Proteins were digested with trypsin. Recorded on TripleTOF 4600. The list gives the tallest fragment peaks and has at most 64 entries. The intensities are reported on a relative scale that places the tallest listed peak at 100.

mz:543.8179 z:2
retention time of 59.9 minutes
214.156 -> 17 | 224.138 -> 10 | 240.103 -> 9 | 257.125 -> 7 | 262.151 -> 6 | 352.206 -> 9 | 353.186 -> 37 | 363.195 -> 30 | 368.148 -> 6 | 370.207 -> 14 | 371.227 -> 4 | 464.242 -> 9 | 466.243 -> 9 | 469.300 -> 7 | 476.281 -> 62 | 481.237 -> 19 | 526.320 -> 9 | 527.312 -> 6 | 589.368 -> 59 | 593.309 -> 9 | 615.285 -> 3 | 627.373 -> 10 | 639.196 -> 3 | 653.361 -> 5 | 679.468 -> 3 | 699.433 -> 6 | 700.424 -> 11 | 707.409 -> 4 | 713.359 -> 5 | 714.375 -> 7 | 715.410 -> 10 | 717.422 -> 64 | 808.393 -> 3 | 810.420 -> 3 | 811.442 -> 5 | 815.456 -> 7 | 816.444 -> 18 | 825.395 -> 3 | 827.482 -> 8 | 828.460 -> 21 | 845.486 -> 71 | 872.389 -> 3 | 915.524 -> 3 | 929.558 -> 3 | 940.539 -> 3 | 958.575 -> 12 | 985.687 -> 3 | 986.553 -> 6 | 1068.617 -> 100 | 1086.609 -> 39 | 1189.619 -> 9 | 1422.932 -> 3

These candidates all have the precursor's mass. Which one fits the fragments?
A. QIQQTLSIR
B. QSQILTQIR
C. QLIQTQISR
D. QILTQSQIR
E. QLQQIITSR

Choice E, QLQQIITSR. The matched b and y ions number 5 for A, 1 for B, 3 for C, 2 for D and 8 for E.

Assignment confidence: confident
Peak annotations: y7 = 845.486, y6 = 717.422, y4 = 476.281, y5 = 589.368, b3-NH3 = 353.186, y3 = 363.195, y7-NH3 = 828.460, b4-NH3 = 481.237, a2 = 214.156, b3 = 370.207, y8 = 958.575, b2-H2O = 224.138, y7-H2O = 827.482, int. QQ = 257.125, y2 = 262.151, b6-NH3 = 707.409, y8-H2O = 940.539